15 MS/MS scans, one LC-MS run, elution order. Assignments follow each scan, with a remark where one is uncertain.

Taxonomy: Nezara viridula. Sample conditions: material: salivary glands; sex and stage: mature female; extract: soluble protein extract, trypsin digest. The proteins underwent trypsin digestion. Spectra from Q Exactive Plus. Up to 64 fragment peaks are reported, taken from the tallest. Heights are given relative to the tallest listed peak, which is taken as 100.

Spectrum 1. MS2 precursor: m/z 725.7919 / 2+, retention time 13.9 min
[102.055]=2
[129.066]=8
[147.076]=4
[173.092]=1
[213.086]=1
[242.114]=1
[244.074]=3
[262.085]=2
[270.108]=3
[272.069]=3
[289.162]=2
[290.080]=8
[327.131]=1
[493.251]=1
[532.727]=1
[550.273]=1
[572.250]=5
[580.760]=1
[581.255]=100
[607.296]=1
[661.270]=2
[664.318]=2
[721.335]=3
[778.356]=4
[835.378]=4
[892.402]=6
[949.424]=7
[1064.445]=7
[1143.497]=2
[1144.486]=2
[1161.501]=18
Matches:
1) EC[Carbamidomethyl]PN[Deamidated]GGGGGGGGGFGGR (very high)
What each peak is: 102.055 is a1+; 213.086 is PN[Deamidated] internal; 262.085 is a2+; 270.108 is PN[Deamidated]G internal; 272.069 is b2-H2O+; 289.162 is y3+; 290.080 is b2+; 327.131 is PN[Deamidated]GG internal; 493.251 is y5+; 532.727 is y14++; 550.273 is y6+; 581.255 is y15++; 607.296 is y7+; 661.270 is y16++; 664.318 is y8+; 721.335 is y9+; 778.356 is y10+; 835.378 is y11+; 892.402 is y12+; 949.424 is y13+; 1064.445 is y14+; 1144.486 is y15-NH3+; 1161.501 is y15+

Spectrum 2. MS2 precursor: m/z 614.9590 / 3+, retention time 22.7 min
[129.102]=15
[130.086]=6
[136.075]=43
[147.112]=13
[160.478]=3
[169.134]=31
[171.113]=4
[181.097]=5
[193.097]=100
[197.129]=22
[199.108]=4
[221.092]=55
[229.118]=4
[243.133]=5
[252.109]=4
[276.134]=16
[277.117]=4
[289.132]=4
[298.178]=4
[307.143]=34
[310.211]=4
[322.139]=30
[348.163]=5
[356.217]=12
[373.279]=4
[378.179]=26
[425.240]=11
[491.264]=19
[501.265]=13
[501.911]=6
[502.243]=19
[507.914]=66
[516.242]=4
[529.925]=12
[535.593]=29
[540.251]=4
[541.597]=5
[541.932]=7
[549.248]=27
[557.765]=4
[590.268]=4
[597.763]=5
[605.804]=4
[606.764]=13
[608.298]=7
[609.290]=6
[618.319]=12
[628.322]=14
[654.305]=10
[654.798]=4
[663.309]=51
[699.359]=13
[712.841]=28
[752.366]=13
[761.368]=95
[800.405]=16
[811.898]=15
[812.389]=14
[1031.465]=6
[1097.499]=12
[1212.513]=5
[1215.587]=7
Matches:
1) GYTPVLDC[Carbamidomethyl]HTAHIAC[Carbamidomethyl]K (very high)
What each peak is: 129.102 is y1-H2O+; 130.086 is y1-NH3+; 136.075 is imm(Y); 147.112 is y1+; 169.134 is PV-CO internal; 171.113 is TP-CO internal; 181.097 is TP-H2O internal; 193.097 is a2+; 197.129 is PV internal; 199.108 is TP internal; 221.092 is b2+; 229.118 is LD internal; 289.132 is y2-H2O+; 298.178 is TPV internal; 307.143 is y2+; 310.211 is PVL internal; 322.139 is b3+; 378.179 is y3+; 425.240 is PVLD internal; 491.264 is y4+; 507.914 is y13+++; 540.251 is y9-H2O++; 541.597 is y14+++; 541.932 is y14+++ 13C; 549.248 is y9++; 597.763 is y10-H2O++; 606.764 is y10++; 628.322 is y5+; 654.305 is y11-H2O++; 654.798 is y11-NH3++; 663.309 is y11++; 699.359 is y6+; 712.841 is y12++; 752.366 is y13-H2O++; 761.368 is y13++; 800.405 is y7+; 811.898 is y14++; 1097.499 is y9+; 1212.513 is y10+

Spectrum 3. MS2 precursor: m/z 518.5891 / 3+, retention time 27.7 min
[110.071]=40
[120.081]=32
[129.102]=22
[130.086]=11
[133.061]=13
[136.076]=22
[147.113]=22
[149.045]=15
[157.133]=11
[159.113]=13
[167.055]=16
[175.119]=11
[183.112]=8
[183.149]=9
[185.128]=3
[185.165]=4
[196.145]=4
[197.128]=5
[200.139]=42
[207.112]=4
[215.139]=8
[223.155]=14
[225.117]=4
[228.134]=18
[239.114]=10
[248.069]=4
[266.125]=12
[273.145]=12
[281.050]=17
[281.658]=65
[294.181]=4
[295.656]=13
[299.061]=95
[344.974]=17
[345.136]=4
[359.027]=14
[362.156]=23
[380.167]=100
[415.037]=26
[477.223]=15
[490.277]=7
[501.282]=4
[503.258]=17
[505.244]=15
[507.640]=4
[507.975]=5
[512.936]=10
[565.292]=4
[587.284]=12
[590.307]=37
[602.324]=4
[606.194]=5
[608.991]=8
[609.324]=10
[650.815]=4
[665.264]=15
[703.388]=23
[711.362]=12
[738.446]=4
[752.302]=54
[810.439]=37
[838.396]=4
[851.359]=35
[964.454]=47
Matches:
1) HQNPIIVSC[Carbamidomethyl]GWDK (very high)
What each peak is: 110.071 is imm(H); 129.102 is y1-H2O+; 130.086 is y1-NH3+; 147.113 is y1+; 239.114 is b4++; 248.069 is SC[Carbamidomethyl] internal; 266.125 is b2+; 295.656 is b5++; 362.156 is b3-H2O+; 380.167 is b3+; 477.223 is b4+; 505.244 is y4+; 590.307 is b5+; 665.264 is y5+; 703.388 is b6+; 752.302 is y6+; 964.454 is y8+

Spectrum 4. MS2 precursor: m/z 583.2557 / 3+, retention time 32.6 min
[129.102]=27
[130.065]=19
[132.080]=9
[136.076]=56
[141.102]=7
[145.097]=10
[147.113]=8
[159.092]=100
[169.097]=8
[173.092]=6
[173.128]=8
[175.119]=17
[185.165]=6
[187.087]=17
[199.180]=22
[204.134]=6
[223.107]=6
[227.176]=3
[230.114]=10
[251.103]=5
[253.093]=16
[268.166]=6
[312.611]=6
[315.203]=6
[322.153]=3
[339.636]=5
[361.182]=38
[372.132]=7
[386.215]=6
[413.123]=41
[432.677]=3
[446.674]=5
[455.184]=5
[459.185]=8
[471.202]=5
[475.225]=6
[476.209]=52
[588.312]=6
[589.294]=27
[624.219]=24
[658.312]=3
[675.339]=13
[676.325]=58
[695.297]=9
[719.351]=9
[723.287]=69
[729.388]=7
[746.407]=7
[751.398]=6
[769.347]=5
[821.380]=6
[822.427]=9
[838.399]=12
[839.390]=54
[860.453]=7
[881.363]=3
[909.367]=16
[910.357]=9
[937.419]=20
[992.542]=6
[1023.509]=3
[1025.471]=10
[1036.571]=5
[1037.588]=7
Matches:
1) DHC[Carbamidomethyl]PNVWYSLN[Deamidated]GER (very high)
What each peak is: 136.076 is imm(Y); 159.092 is imm(W); 175.119 is y1+; 223.107 is YS-CO internal; 251.103 is YS internal; 253.093 is b2+; 312.611 is b5++; 361.182 is y3+; 372.132 is C[Carbamidomethyl]PN internal; 413.123 is b3+; 446.674 is b7-NH3++; 455.184 is b7++; 459.185 is y4-NH3+; 471.202 is C[Carbamidomethyl]PNV internal; 476.209 is y4+; 589.294 is y5+; 624.219 is b5+; 658.312 is y6-H2O+; 676.325 is y6+; 695.297 is a6+; 723.287 is b6+; 821.380 is y7-H2O+; 839.390 is y7+; 909.367 is b7+; 1025.471 is y8+

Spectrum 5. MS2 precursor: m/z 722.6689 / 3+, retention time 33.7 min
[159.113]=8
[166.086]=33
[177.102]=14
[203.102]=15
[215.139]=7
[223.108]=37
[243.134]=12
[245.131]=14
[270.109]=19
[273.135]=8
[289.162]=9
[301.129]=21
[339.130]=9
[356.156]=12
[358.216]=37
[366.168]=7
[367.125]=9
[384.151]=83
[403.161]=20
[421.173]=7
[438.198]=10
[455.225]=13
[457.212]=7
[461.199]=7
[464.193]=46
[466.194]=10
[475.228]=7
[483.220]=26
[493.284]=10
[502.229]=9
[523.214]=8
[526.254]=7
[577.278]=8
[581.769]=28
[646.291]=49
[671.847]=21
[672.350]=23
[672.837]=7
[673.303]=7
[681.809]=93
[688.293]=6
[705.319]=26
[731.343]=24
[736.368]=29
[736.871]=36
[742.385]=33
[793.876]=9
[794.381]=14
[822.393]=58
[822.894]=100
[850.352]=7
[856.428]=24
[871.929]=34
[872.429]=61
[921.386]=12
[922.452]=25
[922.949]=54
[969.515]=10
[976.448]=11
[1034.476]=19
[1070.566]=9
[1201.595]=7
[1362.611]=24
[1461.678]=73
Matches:
1) SVEMHHEALQEAVPGDNVGF (high)
What each peak is: 159.113 is a2+; 166.086 is y1+; 223.108 is y2+; 270.109 is PGD internal; 384.151 is PGDN internal; 461.199 is b8++; 483.220 is PGDNV internal; 581.769 is b10++; 646.291 is b11++; 681.809 is b12++; 688.293 is y7-NH3+; 705.319 is y7+; 731.343 is b13++; 850.352 is b7+; 921.386 is b8+; 1034.476 is b9+; 1362.611 is b12+; 1461.678 is b13+

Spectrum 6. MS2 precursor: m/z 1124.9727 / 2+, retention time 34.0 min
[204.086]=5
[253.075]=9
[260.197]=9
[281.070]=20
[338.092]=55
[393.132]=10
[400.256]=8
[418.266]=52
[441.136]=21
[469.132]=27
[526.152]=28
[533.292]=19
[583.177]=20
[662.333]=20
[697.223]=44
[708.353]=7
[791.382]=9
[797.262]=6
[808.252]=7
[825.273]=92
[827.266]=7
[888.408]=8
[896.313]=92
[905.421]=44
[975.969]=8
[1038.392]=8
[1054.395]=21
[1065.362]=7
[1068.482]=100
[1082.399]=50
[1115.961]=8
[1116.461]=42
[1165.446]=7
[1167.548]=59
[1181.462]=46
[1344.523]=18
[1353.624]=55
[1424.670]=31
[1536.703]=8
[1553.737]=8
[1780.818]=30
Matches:
1) C[Pyro-carbamidomethyl]HGMGGNQAWVYNEEDGTIK (moderate)
What each peak is: 253.075 is a2+; 260.197 is y2+; 281.070 is b2+; 338.092 is b3+; 400.256 is y4-H2O+; 418.266 is y4+; 441.136 is a4+; 469.132 is b4+; 526.152 is b5+; 533.292 is y5+; 583.177 is b6+; 662.333 is y6+; 697.223 is b7+; 791.382 is y7+; 808.252 is b8-NH3+; 825.273 is b8+; 896.313 is b9+; 905.421 is y8+; 1054.395 is a10+; 1065.362 is b10-NH3+; 1068.482 is y9+; 1082.399 is b10+; 1115.961 is parent-H2O++; 1116.461 is parent-NH3++; 1167.548 is y10+; 1181.462 is b11+; 1344.523 is b12+; 1353.624 is y11+; 1424.670 is y12+; 1780.818 is y16+

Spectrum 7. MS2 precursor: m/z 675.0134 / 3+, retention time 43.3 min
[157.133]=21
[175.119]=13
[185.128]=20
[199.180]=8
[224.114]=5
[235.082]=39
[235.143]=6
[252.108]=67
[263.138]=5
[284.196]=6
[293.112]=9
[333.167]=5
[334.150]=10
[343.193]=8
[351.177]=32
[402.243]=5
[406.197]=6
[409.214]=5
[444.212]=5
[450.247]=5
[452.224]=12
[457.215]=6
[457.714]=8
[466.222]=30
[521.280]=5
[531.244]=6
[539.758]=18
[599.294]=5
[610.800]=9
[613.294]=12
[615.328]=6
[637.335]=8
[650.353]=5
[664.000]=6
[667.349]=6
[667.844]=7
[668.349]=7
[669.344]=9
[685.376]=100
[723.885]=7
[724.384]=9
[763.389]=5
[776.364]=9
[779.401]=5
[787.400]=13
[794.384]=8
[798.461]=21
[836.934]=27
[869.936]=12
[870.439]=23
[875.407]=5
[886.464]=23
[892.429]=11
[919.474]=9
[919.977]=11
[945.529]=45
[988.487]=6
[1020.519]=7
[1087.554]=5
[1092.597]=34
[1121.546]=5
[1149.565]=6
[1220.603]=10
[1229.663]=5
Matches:
1) NHVVGEGTHFFIPWVQR (very high)
What each peak is: 175.119 is y1+; 224.114 is a2+; 235.082 is b2-NH3+; 252.108 is b2+; 333.167 is b3-H2O+; 334.150 is b3-NH3+; 343.193 is y5++; 351.177 is b3+; 402.243 is y3+; 450.247 is b4+; 457.215 is b9-H2O++; 457.714 is b9-NH3++; 466.222 is b9++; 531.244 is b10-NH3++; 539.758 is b10++; 613.294 is b11++; 615.328 is y9++; 668.349 is y5-NH3+; 669.344 is parent-NH3+++; 685.376 is y5+; 776.364 is b8-H2O+; 787.400 is y13++; 794.384 is b8+; 798.461 is y6+; 836.934 is y14++; 886.464 is y15++; 945.529 is y7+; 1092.597 is y8+; 1229.663 is y9+

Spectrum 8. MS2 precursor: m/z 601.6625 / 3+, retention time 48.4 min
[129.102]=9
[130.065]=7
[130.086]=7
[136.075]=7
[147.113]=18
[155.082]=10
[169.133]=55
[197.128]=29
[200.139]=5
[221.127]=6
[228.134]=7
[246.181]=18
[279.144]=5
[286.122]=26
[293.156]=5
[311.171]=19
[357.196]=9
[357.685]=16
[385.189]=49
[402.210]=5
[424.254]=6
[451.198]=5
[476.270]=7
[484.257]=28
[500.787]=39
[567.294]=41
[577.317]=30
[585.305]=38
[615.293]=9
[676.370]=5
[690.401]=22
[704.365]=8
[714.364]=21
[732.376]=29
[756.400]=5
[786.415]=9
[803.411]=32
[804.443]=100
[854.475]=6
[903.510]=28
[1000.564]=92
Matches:
1) PGMVVTFAPVNLTTEVK (very high)
What each peak is: 129.102 is y1-H2O+; 130.086 is y1-NH3+; 147.113 is y1+; 155.082 is b2+; 169.133 is PV-CO internal; 197.128 is PV internal; 200.139 is NL-CO internal; 228.134 is NL internal; 246.181 is y2+; 286.122 is b3+; 311.171 is PVN internal; 357.196 is a4+; 385.189 is b4+; 424.254 is PVNL internal; 476.270 is y4+; 484.257 is b5+; 500.787 is y9++; 567.294 is b6-H2O+; 577.317 is y5+; 585.305 is b6+; 690.401 is y6+; 714.364 is b7-H2O+; 732.376 is b7+; 803.411 is b8+; 804.443 is y7+; 903.510 is y8+; 1000.564 is y9+

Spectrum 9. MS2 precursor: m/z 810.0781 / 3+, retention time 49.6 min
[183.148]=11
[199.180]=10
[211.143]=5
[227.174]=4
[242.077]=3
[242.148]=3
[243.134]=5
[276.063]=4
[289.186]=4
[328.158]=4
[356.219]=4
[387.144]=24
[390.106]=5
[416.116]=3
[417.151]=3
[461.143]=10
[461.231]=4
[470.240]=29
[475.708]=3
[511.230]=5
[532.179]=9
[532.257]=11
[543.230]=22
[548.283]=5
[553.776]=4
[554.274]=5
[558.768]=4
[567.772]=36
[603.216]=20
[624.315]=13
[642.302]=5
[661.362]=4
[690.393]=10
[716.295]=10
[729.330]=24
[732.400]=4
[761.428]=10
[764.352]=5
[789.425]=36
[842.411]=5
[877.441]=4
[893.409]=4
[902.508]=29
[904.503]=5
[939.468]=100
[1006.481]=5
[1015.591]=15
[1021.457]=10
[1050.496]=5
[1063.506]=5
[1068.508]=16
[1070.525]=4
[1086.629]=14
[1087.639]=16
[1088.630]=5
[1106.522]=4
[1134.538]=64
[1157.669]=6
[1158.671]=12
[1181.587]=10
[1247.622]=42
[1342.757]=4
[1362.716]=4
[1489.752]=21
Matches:
1) LPDHVSLDEGALLEPLSVGVHAC[Carbamidomethyl] (very high)
What each peak is: 183.148 is a2+; 199.180 is LL-CO internal; 211.143 is b2+; 227.174 is LL internal; 242.148 is GAL internal; 243.134 is LE internal; 356.219 is LLE internal; 387.144 is y3+; 461.231 is y9-H2O++; 470.240 is y9++; 532.257 is b10++; 543.230 is y5+; 558.768 is b11-H2O++; 567.772 is b11++; 624.315 is b12++; 642.302 is y6+; 729.330 is y7+; 842.411 is y8+; 877.441 is b8+; 939.468 is y9+; 1006.481 is b9+; 1050.496 is y10-H2O+; 1063.506 is b10+; 1068.508 is y10+; 1134.538 is b11+; 1181.587 is y11+; 1247.622 is b12+; 1489.752 is b14+

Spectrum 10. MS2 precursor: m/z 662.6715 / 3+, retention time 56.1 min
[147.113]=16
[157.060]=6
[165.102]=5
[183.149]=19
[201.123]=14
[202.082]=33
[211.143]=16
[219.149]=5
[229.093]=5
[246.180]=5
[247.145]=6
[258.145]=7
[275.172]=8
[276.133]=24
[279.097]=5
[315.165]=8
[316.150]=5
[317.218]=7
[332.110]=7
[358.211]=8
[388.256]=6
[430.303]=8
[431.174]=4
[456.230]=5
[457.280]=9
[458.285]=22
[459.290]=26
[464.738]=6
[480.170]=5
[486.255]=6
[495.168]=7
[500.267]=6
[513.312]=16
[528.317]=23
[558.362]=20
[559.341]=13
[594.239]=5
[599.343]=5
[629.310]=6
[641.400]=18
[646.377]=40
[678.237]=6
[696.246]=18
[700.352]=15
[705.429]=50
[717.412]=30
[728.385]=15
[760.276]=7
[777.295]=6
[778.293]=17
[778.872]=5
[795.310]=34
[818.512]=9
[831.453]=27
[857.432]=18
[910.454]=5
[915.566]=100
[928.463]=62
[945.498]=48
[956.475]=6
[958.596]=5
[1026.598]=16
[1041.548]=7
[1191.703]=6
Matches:
1) SNYDTDVFQPLFVAIQK via the M+1 peak (very high)
What each peak is: 147.113 is y1+; 183.149 is PL-CO internal; 202.082 is b2+; 211.143 is PL internal; 219.149 is VF-CO internal; 247.145 is VF internal; 258.145 is y2-NH3+; 275.172 is y2+; 276.133 is FQ internal; 279.097 is YD internal; 316.150 is TDV internal; 332.110 is DTD internal; 358.211 is PLF internal; 388.256 is y3+; 431.174 is DTDV internal; 457.280 is PLFV internal; 458.285 is y8++; 459.290 is y4+; 480.170 is b4+; 495.168 is YDTD internal; 528.317 is PLFVA internal; 558.362 is y5+; 641.400 is PLFVAI internal; 678.237 is b6-H2O+; 696.246 is b6+; 705.429 is y6+; 777.295 is b7-H2O+; 778.293 is b7-NH3+; 795.310 is b7+; 818.512 is y7+; 915.566 is y8+; 1026.598 is y9-NH3+

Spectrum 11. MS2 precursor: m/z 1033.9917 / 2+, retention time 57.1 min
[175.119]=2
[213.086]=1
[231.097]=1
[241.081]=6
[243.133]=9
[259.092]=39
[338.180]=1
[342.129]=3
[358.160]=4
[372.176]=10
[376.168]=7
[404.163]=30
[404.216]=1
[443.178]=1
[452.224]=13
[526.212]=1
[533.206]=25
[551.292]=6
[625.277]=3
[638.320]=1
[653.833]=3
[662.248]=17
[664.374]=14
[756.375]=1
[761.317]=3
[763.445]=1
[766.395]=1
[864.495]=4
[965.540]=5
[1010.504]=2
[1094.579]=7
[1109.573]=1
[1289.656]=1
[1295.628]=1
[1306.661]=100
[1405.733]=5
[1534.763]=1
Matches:
1) C[Pyro-carbamidomethyl]FIEEVPDETTVLVNYR (moderate)
What each peak is: 175.119 is y1+; 213.086 is PD internal; 231.097 is ET internal; 241.081 is EE-H2O internal; 243.133 is IE internal; 259.092 is EE internal; 338.180 is y2+; 342.129 is PDE internal; 358.160 is EEV internal; 372.176 is IEE internal; 376.168 is a3+; 404.163 is b3+; 443.178 is PDET internal; 452.224 is y3+; 533.206 is b4+; 551.292 is y4+; 653.833 is y11++; 662.248 is b5+; 664.374 is y5+; 761.317 is b6+; 763.445 is y6+; 864.495 is y7+; 965.540 is y8+; 1094.579 is y9+; 1306.661 is y11+; 1405.733 is y12+; 1534.763 is y13+

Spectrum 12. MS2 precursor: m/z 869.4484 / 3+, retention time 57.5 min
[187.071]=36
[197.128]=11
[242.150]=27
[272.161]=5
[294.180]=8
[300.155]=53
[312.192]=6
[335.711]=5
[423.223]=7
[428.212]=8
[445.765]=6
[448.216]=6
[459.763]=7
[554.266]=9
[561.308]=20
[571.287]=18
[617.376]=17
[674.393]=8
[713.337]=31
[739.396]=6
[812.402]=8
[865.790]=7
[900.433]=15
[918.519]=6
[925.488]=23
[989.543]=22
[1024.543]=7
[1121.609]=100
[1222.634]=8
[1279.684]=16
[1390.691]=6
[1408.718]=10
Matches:
1) DAIQPTLMQSLEGTPVLVHAGPFAN (very high)
What each peak is: 187.071 is b2+; 197.128 is PV internal; 242.150 is IQ internal; 272.161 is a3+; 294.180 is PTL-H2O internal; 300.155 is b3+; 312.192 is PTL internal; 428.212 is b4+; 448.216 is y4+; 561.308 is y11++; 571.287 is PTLMQ internal; 617.376 is PVLVHA internal; 713.337 is y7+; 739.396 is b7+; 812.402 is y8+; 925.488 is y9+; 1024.543 is y10+; 1121.609 is y11+; 1279.684 is y13+; 1408.718 is y14+

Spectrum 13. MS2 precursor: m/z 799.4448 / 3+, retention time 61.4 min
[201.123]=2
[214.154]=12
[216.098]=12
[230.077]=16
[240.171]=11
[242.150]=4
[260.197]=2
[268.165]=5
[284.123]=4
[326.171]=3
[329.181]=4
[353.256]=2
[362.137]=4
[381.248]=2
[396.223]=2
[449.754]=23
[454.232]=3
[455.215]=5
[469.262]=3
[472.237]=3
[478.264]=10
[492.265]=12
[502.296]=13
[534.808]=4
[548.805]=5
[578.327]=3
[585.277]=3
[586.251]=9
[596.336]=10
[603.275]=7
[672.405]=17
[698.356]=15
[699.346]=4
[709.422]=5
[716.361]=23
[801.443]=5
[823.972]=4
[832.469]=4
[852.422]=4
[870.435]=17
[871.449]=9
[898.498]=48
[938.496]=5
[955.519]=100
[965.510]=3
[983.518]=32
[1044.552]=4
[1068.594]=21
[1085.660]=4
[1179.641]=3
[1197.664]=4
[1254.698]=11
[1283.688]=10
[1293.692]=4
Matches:
1) QITEMLP[Oxidation]GILSQLGPEGLNQLK via the M+1 peak (high)
What each peak is: 201.123 is LS internal; 214.154 is a2+; 216.098 is SQ internal; 242.150 is b2+; 260.197 is y2+; 268.165 is LGP internal; 284.123 is GPE internal; 326.171 is b3-NH3+; 329.181 is LSQ internal; 362.137 is TEM internal; 396.223 is QLGP internal; 449.754 is y8++; 454.232 is b4-H2O+; 455.215 is b4-NH3+; 469.262 is y9-H2O++; 472.237 is b4+; 478.264 is y9++; 502.296 is y4+; 534.808 is y10++; 585.277 is b5-H2O+; 586.251 is b5-NH3+; 603.275 is b5+; 672.405 is y6+; 698.356 is b6-H2O+; 699.346 is b6-NH3+; 716.361 is b6+; 801.443 is y7+; 898.498 is y8+; 938.496 is y9-NH3+; 955.519 is y9+; 1068.594 is y10+; 1179.641 is y11-NH3+; 1283.688 is y12+

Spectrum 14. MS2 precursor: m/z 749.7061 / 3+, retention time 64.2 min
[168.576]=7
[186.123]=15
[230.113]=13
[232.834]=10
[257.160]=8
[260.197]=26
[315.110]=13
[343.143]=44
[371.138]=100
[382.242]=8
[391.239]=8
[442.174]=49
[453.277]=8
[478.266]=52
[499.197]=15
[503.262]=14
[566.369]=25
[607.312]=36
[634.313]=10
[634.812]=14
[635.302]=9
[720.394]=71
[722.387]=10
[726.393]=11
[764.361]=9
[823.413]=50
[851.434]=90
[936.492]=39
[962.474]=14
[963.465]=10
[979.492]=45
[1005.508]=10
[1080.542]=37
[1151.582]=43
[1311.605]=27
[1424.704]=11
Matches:
1) C[Carbamidomethyl]N[Ammonia-loss]LAGKPVIC[Carbamidomethyl]ATQMLESMIK (moderate)
What each peak is: 186.123 is GK internal; 230.113 is TQ internal; 257.160 is AGK internal; 260.197 is y2+; 343.143 is a3+; 371.138 is b3+; 382.242 is GKPV internal; 391.239 is y3+; 442.174 is b4+; 478.266 is y4+; 499.197 is b5+; 607.312 is y5+; 634.812 is b12++; 720.394 is y6+; 764.361 is b14++; 823.413 is b8+; 851.434 is y7+; 936.492 is b9+; 962.474 is y8-NH3+; 979.492 is y8+; 1080.542 is y9+; 1151.582 is y10+; 1311.605 is y11+; 1424.704 is y12+

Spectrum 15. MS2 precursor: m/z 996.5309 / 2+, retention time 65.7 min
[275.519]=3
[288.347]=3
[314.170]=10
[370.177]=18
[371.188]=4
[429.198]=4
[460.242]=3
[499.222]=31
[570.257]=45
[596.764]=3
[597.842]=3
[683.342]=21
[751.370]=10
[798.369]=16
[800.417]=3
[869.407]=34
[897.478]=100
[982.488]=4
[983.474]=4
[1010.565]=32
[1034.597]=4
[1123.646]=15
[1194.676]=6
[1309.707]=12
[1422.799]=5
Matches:
1) C[Pyro-carbamidomethyl]LIEALDAILPPSRPTDK (moderate)
What each peak is: 314.170 is IEA internal; 370.177 is b3+; 429.198 is EALD internal; 460.242 is y4+; 499.222 is b4+; 570.257 is b5+; 597.842 is y11++; 683.342 is b6+; 798.369 is b7+; 800.417 is y7+; 869.407 is b8+; 897.478 is y8+; 982.488 is b9+; 1010.565 is y9+; 1123.646 is y10+; 1194.676 is y11+; 1309.707 is y12+; 1422.799 is y13+